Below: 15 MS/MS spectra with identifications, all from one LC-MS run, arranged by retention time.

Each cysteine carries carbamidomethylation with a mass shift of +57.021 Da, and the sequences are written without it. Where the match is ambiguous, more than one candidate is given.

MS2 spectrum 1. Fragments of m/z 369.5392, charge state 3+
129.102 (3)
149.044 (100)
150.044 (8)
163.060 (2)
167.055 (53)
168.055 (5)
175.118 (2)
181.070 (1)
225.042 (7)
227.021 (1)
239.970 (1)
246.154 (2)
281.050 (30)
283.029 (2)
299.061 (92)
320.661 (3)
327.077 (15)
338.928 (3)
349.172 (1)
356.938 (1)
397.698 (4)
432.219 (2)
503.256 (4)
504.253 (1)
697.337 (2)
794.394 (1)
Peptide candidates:
  KLAPGHAGEAR, 90%
Modified residues: none
Molecular formula: C47H79N17O14
Error: -3.1 ppm
Observed mass: 1105.596 Da
What each peak is: 175.118: y1; 246.154: y2; 320.661: y6²⁺; 349.172: y7²⁺; 397.698: y8²⁺; 432.219: y4; 503.256: y5; 697.337: y7; 794.394: y8

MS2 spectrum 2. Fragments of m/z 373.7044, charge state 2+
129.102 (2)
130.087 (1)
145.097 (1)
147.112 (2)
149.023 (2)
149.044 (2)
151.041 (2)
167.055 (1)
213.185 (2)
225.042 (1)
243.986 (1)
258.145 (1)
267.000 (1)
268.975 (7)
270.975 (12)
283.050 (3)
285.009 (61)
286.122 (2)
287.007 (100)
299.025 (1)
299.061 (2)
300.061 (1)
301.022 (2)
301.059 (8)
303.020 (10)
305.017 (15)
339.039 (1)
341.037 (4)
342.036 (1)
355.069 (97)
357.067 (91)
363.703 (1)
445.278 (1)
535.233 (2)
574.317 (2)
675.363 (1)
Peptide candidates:
  ATEGLQK, 90%
Modified residues: none
Molecular formula: C31H55N9O12
Error: -3.7 ppm
Observed mass: 745.394 Da
What each peak is: 129.102: y1-H2O; 130.087: y1-NH3; 145.097: a2; 147.112: y1; 258.145: y2-NH3; 445.278: y4; 574.317: y5; 675.363: y6

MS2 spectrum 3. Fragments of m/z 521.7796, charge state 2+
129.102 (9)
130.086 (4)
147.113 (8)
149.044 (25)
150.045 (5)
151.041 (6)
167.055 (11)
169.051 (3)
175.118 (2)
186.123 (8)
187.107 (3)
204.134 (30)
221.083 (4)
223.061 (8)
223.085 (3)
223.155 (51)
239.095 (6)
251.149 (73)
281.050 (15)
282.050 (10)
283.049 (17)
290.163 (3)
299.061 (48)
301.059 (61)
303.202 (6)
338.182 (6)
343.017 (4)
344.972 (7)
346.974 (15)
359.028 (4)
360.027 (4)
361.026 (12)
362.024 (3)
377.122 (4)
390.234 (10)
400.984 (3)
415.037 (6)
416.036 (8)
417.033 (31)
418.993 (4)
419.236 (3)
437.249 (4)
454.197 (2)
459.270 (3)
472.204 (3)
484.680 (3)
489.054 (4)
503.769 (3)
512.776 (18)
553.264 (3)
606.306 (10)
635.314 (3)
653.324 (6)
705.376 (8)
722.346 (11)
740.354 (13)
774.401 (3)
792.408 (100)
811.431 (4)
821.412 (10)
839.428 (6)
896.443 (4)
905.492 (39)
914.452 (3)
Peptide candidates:
  HLSVSESVGK, 99%
Modified residues: none
Molecular formula: C44H75N13O16
Error: -0.8 ppm
Observed mass: 1041.545 Da
What each peak is: 129.102: y1-H2O; 130.086: y1-NH3; 147.113: y1; 186.123: y2-H2O; 187.107: y2-NH3; 204.134: y2; 223.155: a2; 251.149: b2; 303.202: y3; 338.182: b3; 390.234: y4; 419.236: b4-H2O; 437.249: b4; 512.776: precursor-H2O²⁺; 606.306: y6; 635.314: b6-H2O; 653.324: b6; 705.376: y7; 722.346: b7-H2O; 740.354: b7; 774.401: y8-H2O; 792.408: y8; 811.431: a8; 821.412: b8-H2O; 839.428: b8; 896.443: b9; 905.492: y9

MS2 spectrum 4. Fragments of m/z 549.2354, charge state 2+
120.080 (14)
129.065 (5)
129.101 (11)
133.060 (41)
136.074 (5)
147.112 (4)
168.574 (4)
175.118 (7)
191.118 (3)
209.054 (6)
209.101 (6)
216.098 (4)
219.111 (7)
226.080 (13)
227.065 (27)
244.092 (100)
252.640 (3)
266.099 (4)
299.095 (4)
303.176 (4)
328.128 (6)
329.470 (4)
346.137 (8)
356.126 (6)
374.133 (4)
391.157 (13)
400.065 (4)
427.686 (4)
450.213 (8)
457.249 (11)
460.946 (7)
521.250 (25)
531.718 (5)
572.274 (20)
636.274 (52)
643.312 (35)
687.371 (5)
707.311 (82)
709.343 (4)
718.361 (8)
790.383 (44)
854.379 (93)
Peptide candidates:
  DQFADAM[Oxidation]QR, 99%
Modified residues: oxidation on M7
Molecular formula: C44H68N14O17S
Error: -4.1 ppm
Observed mass: 1096.456 Da
What each peak is: 120.080: F immonium; 175.118: y1; 191.118: FA-CO internal; 216.098: a2; 219.111: FA internal; 226.080: b2-H2O; 227.065: b2-NH3; 244.092: b2; 303.176: y2; 374.133: b3-NH3; 391.157: b3; 450.213: y3; 457.249: y4-CH4SO; 521.250: y4; 572.274: y5-CH4SO; 636.274: y5; 643.312: y6-CH4SO; 707.311: y6; 790.383: y7-CH4SO; 854.379: y7

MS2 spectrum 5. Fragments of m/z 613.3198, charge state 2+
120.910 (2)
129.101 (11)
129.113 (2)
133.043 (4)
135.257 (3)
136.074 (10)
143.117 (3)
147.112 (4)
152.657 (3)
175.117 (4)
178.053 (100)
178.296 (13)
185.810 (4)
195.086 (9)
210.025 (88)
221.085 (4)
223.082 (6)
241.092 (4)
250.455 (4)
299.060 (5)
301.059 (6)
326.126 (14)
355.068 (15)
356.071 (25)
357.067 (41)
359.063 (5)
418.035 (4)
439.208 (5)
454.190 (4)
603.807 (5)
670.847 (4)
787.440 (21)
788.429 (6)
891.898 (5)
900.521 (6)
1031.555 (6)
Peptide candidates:
  GHMLPITATER, 90%
Modified residues: none
Molecular formula: C52H88N16O16S
Error: -2.8 ppm
Observed mass: 1224.625 Da
What each peak is: 129.113: R immonium; 175.117: y1; 195.086: b2; 326.126: b3; 439.208: b4; 787.440: y7; 900.521: y8; 1031.555: y9

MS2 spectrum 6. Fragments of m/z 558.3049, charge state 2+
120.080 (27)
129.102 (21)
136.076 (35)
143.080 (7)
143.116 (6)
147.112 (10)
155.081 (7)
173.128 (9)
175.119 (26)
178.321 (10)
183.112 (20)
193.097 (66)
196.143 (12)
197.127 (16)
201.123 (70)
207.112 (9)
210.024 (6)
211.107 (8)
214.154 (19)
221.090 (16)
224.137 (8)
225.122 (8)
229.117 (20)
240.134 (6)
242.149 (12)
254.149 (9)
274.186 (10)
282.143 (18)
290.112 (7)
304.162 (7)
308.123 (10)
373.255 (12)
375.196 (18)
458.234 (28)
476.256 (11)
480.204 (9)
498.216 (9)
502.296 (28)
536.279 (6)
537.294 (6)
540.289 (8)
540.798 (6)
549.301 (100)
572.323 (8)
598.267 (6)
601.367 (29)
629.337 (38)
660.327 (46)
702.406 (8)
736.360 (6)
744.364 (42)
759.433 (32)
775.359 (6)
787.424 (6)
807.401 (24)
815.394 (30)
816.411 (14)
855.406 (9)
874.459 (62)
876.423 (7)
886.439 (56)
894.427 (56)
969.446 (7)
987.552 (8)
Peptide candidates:
  QLDGTVEVVR, 99%
Modified residues: none
Molecular formula: C47H82N14O17
Error: -2.7 ppm
Observed mass: 1114.595 Da
What each peak is: 175.119: y1; 214.154: a2; 224.137: b2-H2O; 225.122: b2-NH3; 242.149: b2; 274.186: y2; 373.255: y3; 498.216: b5-NH3; 502.296: y4; 549.301: precursor-H2O²⁺; 601.367: y5; 702.406: y6; 759.433: y7; 874.459: y8; 987.552: y9

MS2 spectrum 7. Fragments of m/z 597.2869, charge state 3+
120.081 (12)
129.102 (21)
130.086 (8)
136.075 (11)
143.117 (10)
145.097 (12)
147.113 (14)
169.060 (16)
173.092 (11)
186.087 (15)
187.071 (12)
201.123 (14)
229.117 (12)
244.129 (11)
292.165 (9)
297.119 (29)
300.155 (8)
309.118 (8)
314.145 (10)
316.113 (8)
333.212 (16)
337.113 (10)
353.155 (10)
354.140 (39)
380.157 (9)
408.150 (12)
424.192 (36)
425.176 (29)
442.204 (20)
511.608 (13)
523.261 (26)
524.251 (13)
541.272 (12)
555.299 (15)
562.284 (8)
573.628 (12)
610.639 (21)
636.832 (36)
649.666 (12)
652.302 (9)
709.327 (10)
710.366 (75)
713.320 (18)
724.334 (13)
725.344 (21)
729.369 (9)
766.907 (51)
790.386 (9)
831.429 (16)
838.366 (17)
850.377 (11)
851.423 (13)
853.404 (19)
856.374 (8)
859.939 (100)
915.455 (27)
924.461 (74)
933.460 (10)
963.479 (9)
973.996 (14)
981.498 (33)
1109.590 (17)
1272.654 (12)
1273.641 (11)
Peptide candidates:
  TAAVTYGYIHPDDNPR, 90%
Modified residues: none
Molecular formula: C79H116N22O26
Error: -2.4 ppm
Observed mass: 1788.839 Da
What each peak is: 136.075: Y immonium; 145.097: a2; 173.092: b2; 244.129: b3; 713.320: y6; 724.334: y12²⁺; 850.377: y7

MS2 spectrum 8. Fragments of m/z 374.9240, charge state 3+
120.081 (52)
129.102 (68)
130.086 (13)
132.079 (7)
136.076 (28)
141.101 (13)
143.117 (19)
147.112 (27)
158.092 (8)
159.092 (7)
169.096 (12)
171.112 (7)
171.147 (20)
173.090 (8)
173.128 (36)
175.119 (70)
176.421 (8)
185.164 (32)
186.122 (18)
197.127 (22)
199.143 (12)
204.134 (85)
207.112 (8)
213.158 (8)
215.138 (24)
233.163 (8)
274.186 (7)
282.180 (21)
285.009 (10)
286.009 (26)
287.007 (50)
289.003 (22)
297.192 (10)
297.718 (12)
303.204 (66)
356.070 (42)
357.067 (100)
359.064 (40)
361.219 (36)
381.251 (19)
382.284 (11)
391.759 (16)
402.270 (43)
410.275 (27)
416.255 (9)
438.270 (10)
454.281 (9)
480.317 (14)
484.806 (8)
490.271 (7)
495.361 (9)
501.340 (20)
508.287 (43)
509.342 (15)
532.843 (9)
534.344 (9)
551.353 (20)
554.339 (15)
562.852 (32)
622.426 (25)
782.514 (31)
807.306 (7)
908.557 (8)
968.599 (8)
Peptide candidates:
  VIKPALVVVGK, 99%
Modified residues: none
Molecular formula: C54H99N13O12
Error: -3.1 ppm
Observed mass: 1121.750 Da
What each peak is: 129.102: y1-H2O; 130.086: y1-NH3; 147.112: y1; 185.164: a2; 186.122: y2-H2O; 204.134: y2; 213.158: b2; 282.180: PAL internal; 297.192: KPA internal; 303.204: y3; 381.251: PALV internal; 391.759: y8²⁺; 402.270: y4; 410.275: IKPA internal; 480.317: b10-NH3²⁺; 501.340: y5; 509.342: b5; 622.426: b6; 782.514: y8

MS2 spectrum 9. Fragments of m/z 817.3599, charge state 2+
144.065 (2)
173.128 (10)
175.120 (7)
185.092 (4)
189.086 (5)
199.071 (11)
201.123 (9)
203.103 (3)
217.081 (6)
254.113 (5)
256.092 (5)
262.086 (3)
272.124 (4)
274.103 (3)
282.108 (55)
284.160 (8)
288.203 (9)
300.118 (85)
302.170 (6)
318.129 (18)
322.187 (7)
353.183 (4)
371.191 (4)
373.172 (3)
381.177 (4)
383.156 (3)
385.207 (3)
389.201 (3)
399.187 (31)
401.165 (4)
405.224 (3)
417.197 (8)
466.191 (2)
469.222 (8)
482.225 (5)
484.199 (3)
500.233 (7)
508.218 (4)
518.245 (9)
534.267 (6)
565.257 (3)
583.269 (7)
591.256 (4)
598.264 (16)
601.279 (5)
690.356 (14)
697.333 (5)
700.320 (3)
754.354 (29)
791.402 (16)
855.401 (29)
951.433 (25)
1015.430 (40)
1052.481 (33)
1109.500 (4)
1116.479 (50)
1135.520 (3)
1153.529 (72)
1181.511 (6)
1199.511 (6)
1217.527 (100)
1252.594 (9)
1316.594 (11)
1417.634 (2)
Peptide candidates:
  DTTVTTCTGVEM[Oxidation]FR, 99%
Modified residues: oxidation on M12
Molecular formula: C66H108N18O26S2
Error: -4.4 ppm
Observed mass: 1632.705 Da
What each peak is: 173.128: TV-CO internal; 175.120: y1; 185.092: TT-H2O internal; 189.086: a2; 199.071: b2-H2O; 201.123: TV internal; 203.103: TT internal; 217.081: b2; 262.086: TC internal; 284.160: TTV-H2O internal; 300.118: b3-H2O; 302.170: TTV internal; 318.129: b3; 322.187: y2; 389.201: a4; 399.187: b4-H2O; 405.224: y3-CH4SO; 417.197: b4; 469.222: y3; 500.233: b5-H2O; 508.218: y8²⁺; 518.245: b5; 534.267: y4-CH4SO; 598.264: y4; 601.279: b6-H2O; 690.356: y6-CH4SO; 697.333: y5; 700.320: y12-H2O²⁺; 754.354: y6; 791.402: y7-CH4SO; 855.401: y7; 951.433: y8-CH4SO; 1015.430: y8; 1052.481: y9-CH4SO; 1116.479: y9; 1153.529: y10-CH4SO; 1199.511: y10-H2O; 1217.527: y10; 1252.594: y11-CH4SO; 1316.594: y11; 1417.634: y12

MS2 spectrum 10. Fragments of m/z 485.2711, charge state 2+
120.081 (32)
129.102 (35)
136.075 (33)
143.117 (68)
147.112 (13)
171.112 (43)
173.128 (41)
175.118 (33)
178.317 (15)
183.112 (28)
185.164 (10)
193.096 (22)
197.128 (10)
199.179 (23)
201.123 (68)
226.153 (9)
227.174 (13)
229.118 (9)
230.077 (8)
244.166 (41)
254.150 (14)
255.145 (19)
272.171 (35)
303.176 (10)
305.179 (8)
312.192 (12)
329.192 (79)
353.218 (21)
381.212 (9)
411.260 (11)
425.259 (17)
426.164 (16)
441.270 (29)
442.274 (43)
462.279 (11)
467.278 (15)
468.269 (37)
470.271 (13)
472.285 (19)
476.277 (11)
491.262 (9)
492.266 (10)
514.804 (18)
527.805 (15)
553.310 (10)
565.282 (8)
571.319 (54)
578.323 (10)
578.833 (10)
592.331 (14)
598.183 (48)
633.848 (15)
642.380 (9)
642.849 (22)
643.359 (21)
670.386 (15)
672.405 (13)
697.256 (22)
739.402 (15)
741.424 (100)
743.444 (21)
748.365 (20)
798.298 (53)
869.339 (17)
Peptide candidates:
  EVGLELGPR, 99%
Modified residues: none
Molecular formula: C42H72N12O14
Error: -1.5 ppm
Observed mass: 968.528 Da
What each peak is: 175.118: y1; 201.123: a2; 229.118: b2; 255.145: y2-NH3; 272.171: y2; 329.192: y3; 381.212: b4-H2O; 442.274: y4; 553.310: y5-H2O; 571.319: y5; 741.424: y7

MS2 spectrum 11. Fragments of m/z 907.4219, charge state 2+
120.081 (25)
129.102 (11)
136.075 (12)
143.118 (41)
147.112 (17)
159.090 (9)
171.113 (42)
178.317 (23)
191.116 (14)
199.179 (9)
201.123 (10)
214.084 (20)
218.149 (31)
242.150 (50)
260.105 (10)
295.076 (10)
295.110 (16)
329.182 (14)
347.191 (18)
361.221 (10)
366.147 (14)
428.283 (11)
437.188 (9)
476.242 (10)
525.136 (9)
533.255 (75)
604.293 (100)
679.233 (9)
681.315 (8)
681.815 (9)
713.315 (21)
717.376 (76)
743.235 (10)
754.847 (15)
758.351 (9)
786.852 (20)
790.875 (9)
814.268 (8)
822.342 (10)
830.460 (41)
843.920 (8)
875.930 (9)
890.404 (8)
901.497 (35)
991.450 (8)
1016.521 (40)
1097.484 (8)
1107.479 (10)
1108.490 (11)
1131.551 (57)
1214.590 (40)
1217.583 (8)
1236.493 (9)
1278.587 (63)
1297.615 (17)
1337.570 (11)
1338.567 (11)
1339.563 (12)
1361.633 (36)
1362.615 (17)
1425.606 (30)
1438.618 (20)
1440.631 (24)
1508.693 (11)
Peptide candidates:
  AVAFM[Oxidation]M[Oxidation]DDALLAGEEAK, 99%
Modified residues: oxidation on M5 and oxidation on M6
Molecular formula: C77H124N18O28S2
Error: +1.0 ppm
Observed mass: 1812.829 Da
What each peak is: 120.081: F immonium; 129.102: y1-H2O; 143.118: a2; 147.112: y1; 171.113: b2; 201.123: y2-NH3; 218.149: y2; 242.150: b3; 295.076: M[Oxidation]M[Oxidation] internal; 295.110: FM[Oxidation] internal; 329.182: y3-H2O; 347.191: y3; 366.147: AFM[Oxidation] internal; 533.255: y5; 604.293: y6; 681.315: y13-CH4SO²⁺; 681.815: y13-CH4SO²⁺ isotope; 713.315: y13²⁺; 717.376: y7; 754.847: y14-CH4SO²⁺; 786.852: y14²⁺; 830.460: y8; 901.497: y9; 1016.521: y10; 1131.551: y11; 1214.590: y12-CH4SO; 1217.583: b12-CH4SO; 1278.587: y12; 1508.693: y14-CH4SO

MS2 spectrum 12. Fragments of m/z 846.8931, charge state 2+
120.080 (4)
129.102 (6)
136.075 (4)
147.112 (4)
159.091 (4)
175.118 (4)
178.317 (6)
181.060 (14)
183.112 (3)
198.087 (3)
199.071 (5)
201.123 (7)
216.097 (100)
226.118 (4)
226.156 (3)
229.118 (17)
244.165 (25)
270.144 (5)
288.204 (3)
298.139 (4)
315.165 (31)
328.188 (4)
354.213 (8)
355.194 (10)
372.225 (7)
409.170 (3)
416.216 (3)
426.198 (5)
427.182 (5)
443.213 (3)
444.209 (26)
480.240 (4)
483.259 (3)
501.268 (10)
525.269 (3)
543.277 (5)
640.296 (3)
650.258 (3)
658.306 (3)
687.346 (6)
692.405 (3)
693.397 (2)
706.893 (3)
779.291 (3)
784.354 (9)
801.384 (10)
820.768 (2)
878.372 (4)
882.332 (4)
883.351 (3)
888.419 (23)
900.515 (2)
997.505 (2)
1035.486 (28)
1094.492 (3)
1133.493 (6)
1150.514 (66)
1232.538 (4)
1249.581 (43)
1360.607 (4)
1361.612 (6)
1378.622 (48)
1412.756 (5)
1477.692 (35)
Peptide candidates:
  SQVEVDFSNWEQPK, 99%
Modified residues: none
Molecular formula: C75H109N19O26
Error: -4.4 ppm
Observed mass: 1691.772 Da
What each peak is: 120.080: F immonium; 129.102: y1-H2O; 147.112: y1; 159.091: W immonium; 198.087: b2-H2O; 199.071: b2-NH3; 201.123: VE-CO internal; 216.097: b2; 226.118: QP internal; 226.156: y2-H2O; 229.118: VE internal; 244.165: y2; 298.139: b3-NH3; 315.165: b3; 328.188: VEV internal; 354.213: y3-H2O; 355.194: y3-NH3; 372.225: y3; 426.198: b4-H2O; 427.182: b4-NH3; 443.213: VEVD internal; 444.209: b4; 483.259: y4-H2O; 501.268: y4; 525.269: b5-H2O; 543.277: b5; 640.296: b6-H2O; 658.306: b6; 687.346: y5; 784.354: y6-NH3; 801.384: y6; 888.419: y7; 1035.486: y8; 1133.493: y9-NH3; 1150.514: y9; 1249.581: y10; 1360.607: y11-H2O; 1361.612: y11-H2O isotope; 1378.622: y11; 1477.692: y12

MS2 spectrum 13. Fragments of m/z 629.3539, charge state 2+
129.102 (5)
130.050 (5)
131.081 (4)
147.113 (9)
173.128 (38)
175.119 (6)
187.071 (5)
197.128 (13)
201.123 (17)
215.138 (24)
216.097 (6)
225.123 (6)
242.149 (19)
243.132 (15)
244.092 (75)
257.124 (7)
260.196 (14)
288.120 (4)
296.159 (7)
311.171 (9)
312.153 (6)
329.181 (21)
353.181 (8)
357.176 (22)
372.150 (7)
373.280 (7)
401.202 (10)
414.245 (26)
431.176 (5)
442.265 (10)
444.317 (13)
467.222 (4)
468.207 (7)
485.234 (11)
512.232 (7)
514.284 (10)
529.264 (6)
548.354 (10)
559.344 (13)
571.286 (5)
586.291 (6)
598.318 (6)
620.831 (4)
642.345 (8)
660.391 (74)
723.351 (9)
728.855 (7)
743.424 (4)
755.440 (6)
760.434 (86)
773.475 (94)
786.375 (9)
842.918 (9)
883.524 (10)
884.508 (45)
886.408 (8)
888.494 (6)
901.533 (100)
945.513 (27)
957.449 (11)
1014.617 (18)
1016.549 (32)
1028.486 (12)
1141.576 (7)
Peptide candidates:
  GGEIQITDALLK, 99%
Modified residues: none
Molecular formula: C55H96N14O19
Error: -3.5 ppm
Observed mass: 1256.693 Da
What each peak is: 129.102: y1-H2O; 147.113: y1; 187.071: GE internal; 197.128: IT-H2O internal; 215.138: IT internal; 216.097: a3; 242.149: IQ internal; 244.092: b3; 260.196: y2; 288.120: TDA internal; 329.181: a4; 357.176: b4; 373.280: y3; 401.202: ITDA internal; 442.265: y8-H2O²⁺; 444.317: y4; 467.222: b5-H2O; 468.207: b5-NH3; 485.234: b5; 559.344: y5; 598.318: b6; 660.391: y6; 773.475: y7; 883.524: y8-H2O; 884.508: y8-NH3; 901.533: y8; 1014.617: y9
Looks chimeric with: ELAGQPDLLFR (2+, m/z 629.84): 175.119: y1; 243.132: b2; 548.354: y4; 760.434: y6; 888.494: y7; 945.513: y8; 1016.549: y9

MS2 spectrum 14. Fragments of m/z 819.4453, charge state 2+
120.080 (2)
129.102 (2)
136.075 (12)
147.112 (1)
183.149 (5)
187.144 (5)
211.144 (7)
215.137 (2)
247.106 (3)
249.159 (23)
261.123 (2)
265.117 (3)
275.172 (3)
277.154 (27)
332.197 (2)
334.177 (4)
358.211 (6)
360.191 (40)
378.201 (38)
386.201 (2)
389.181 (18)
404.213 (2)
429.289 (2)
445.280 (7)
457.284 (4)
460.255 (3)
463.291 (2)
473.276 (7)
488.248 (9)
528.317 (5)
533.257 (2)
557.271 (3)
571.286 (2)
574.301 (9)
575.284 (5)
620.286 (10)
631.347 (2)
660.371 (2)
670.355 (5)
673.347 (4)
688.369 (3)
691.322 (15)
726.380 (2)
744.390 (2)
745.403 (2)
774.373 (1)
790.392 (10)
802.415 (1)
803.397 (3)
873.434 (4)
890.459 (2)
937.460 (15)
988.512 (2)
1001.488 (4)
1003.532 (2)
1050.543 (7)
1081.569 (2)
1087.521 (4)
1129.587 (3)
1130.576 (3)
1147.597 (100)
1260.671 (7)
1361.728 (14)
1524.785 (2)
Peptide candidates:
  LYTLPLFVASEEQK, 90%
Modified residues: none
Molecular formula: C77H120N16O23
Error: +2.9 ppm
Observed mass: 1636.876 Da
What each peak is: 120.080: F immonium; 129.102: y1-H2O; 136.075: Y immonium; 147.112: y1; 183.149: LP-CO internal; 187.144: TL-CO internal; 211.144: LP internal; 215.137: TL internal; 247.106: YT-H2O internal; 249.159: a2; 265.117: YT internal; 275.172: y2; 277.154: b2; 358.211: PLF internal; 360.191: b3-H2O; 378.201: b3; 386.201: y3-H2O; 404.213: y3; 473.276: b4-H2O; 528.317: PLFVA internal; 533.257: y4; 574.301: y10²⁺; 620.286: y5; 691.322: y6; 790.392: y7; 937.460: y8; 1050.543: y9; 1129.587: y10-H2O; 1130.576: y10-NH3; 1147.597: y10; 1260.671: y11; 1361.728: y12; 1524.785: y13

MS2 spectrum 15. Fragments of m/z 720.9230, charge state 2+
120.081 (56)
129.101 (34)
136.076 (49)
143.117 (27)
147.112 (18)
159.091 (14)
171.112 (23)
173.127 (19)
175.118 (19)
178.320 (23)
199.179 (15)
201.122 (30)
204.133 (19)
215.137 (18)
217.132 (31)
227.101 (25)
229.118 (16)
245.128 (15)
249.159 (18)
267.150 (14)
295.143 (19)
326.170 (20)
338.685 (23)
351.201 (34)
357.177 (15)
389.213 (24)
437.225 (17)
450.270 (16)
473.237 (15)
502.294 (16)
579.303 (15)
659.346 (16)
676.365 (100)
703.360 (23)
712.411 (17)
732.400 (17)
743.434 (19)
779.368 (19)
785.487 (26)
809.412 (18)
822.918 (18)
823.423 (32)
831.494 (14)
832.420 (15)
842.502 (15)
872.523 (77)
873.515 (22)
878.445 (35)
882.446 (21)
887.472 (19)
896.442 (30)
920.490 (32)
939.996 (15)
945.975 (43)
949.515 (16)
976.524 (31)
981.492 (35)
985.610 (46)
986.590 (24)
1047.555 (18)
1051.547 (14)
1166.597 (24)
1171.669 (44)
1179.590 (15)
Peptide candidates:
  VGLGELSGLLLGGQK, 99%
Modified residues: none
Molecular formula: C64H113N17O20
Error: -2.3 ppm
Observed mass: 1439.831 Da
What each peak is: 129.101: a2; 147.112: y1; 389.213: y4; 502.294: y5; 712.411: precursor-NH3²⁺; 785.487: y8; 872.523: y9; 985.610: y10; 1171.669: y12

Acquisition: Digestion of the proteins employed trypsin. Note that the data were acquired on LTQ Orbitrap Elite with HCD fragmentation.